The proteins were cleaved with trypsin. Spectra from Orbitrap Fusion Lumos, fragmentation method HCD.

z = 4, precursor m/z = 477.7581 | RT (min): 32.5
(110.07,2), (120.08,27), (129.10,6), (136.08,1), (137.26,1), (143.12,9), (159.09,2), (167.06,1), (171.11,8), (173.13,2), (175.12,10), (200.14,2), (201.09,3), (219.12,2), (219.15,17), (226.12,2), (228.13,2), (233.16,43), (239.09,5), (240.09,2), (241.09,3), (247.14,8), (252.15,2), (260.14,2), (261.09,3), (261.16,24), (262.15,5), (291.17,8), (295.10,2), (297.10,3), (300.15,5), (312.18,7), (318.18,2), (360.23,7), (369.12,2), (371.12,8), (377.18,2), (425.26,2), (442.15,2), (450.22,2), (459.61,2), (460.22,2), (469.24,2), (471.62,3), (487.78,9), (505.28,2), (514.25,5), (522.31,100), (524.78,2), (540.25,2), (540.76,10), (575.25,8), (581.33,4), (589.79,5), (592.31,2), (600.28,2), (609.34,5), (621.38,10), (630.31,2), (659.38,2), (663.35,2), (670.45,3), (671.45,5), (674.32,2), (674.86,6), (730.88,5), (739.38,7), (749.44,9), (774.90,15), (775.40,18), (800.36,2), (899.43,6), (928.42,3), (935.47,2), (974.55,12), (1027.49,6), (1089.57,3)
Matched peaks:
- y1, 175.12
- y2, 312.18
- y3, 425.26
- y4, 522.31
- y5, 621.38
- y6, 749.44
- y8, 974.55
- y8^2, 487.78
- y9, 1089.57
- y10^2, 609.34
- y11^2, 674.86
- y12^2, 739.38
- y13^2, 774.90
- b2, 261.16
- b3, 360.23
- y4-NH3, 505.28
- y12-NH3^2, 730.88
- a2, 233.16
- internal VA-CO, 143.12
- internal VA, 171.11
- internal QV-CO, 200.14
- internal AE, 201.09
- internal FV-CO, 219.15
- internal PQ, 226.12
- internal QV, 228.13
- internal FV, 247.14
- internal MK, 260.14
- internal EM, 261.09
- internal VAE, 300.15
- internal FVA, 318.18
- internal AEMK, 460.22
- internal KDPQ, 469.24
- immonium H, 110.07
- immonium F, 120.08
- y13^2 iso1, 775.40
Hits: {"IFVAEMKDPQQVPIHR": 0.99}
Theoretical neutral mass: 1907.0087 Da | Explained intensity: 73% | Backbone bonds with an ion: 13 of 15 | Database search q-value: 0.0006 | Observed mass: 1907.003 Da | Order taken from the database: I1-F2, P9-Q10